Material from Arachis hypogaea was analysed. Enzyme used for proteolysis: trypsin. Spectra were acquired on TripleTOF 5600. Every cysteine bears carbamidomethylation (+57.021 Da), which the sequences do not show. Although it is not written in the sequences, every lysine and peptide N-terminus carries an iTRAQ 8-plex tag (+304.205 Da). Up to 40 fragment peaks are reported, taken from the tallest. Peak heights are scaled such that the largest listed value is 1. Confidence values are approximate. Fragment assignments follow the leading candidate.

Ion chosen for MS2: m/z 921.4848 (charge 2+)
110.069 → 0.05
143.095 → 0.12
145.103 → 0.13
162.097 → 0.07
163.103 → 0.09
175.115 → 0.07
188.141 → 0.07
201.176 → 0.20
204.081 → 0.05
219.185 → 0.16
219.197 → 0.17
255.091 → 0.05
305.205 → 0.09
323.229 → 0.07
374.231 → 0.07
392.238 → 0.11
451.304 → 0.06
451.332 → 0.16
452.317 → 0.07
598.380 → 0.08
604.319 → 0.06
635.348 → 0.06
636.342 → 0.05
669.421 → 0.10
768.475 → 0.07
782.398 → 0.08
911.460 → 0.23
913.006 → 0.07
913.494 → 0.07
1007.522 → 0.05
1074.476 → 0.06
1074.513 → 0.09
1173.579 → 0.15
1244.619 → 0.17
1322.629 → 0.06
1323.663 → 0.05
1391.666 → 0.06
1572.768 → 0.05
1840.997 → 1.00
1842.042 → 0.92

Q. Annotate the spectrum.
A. 598.380 y2, 669.421 y3, 392.238 b1, 782.398 b4, 1074.513 b6, 1173.579 b7, 1244.619 b8, 1391.666 b9

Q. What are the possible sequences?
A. SENFEYVAFK
Estimated confidence: 99%
Other candidates: none

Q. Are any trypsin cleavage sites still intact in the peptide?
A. No site was missed.

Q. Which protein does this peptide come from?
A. Cupin type-1 domain-containing protein (Ahy_B06g081740, A0A444YLX0), residues 502 to 511 (not unique: other genes encoding it, 8).

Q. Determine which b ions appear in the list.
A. b1, b4, b6, b7, b8 and b9.